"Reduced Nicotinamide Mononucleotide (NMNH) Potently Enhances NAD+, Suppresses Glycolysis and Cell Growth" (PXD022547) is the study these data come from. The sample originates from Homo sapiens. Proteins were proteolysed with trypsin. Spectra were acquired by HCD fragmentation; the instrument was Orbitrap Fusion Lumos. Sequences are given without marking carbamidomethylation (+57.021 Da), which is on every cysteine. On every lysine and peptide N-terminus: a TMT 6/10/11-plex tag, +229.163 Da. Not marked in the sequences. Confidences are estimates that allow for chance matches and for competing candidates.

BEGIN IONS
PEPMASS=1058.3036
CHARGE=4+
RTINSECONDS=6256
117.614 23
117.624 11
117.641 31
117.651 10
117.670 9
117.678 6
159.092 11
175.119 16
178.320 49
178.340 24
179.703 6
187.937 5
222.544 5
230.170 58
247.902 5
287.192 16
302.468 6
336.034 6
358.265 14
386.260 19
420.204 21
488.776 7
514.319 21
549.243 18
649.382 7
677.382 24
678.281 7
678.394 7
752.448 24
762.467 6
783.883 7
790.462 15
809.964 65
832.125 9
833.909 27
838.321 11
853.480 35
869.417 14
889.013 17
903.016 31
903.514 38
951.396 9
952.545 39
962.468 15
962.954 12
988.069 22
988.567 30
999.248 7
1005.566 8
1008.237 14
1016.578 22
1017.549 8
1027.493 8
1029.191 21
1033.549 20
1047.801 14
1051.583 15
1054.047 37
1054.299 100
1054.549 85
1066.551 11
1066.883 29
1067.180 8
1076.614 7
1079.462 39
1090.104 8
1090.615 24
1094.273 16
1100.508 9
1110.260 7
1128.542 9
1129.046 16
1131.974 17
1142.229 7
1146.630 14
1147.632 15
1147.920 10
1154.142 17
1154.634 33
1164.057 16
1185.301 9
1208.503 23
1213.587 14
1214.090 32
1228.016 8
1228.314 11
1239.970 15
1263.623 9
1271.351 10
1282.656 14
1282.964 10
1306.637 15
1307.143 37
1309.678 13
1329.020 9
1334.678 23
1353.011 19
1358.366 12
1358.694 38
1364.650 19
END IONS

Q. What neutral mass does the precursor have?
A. 4229.185 Da, calculated as (m/z − 1.00728) × 4.

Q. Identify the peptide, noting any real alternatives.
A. {"GVQYLNEIKDSVVAGFQWATKEGALCEENMR": "near certain, 99%"}

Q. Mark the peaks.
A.
- 159.092: Imm-W
- 175.119: y1
- 230.170: cleaved tag
- 287.192: b1
- 358.265: a2
- 386.260: b2
- 420.204: y3
- 514.319: b3
- 549.243: y4
- 649.382: a4
- 677.382: b4
- 678.281: y5
- 752.448: b9(2+)
- 762.467: a5
- 790.462: b5
- 809.964: b10(2+)
- 833.909: y12(2+)
- 838.321: y6
- 853.480: b11(2+)
- 869.417: y13(2+)
- 903.016: b12(2+)
- 903.514: b12(2+) 13C
- 951.396: y7
- 952.545: b13(2+)
- 962.468: y14(2+)
- 988.069: b14(2+)
- 988.567: b14(2+) 13C
- 1008.237: b21(3+)
- 1016.578: b15(2+)
- 1033.549: b7
- 1054.047: precursor-NH3(4+)
- 1054.299: precursor-NH3(4+) 13C
- 1054.549: precursor-NH3(4+) 13C2
- 1066.551: y24(3+)
- 1066.883: y24(3+) 13C
- 1079.462: y9
- 1090.104: b16(2+)
- 1128.542: y17(2+)
- 1129.046: y17(2+) 13C
- 1146.630: b8
- 1147.632: b8 13C
- 1154.142: b17(2+)
- 1154.634: b17(2+) 13C
- 1164.057: y18(2+)
- 1208.503: y10
- 1213.587: y19(2+)
- 1214.090: y19(2+) 13C
- 1306.637: y21(2+)
- 1307.143: y21(2+) 13C

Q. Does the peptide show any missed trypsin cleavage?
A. Missed after K9 and K21; count 2.

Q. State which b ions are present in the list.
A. b1, b2, b3, b4, b5, b7, b8, b9, b10, b11, b12, b13, b14, b15, b16, b17 and b21.

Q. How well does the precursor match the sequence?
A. Compared with the calculated m/z (1058.3037), the error amounts to -0.1 ppm.

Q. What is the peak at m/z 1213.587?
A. Ion y19(2+) is the peak at m/z 1213.587: the last 19 residues (VAGFQWATKEGALCEENMR), charge 2+.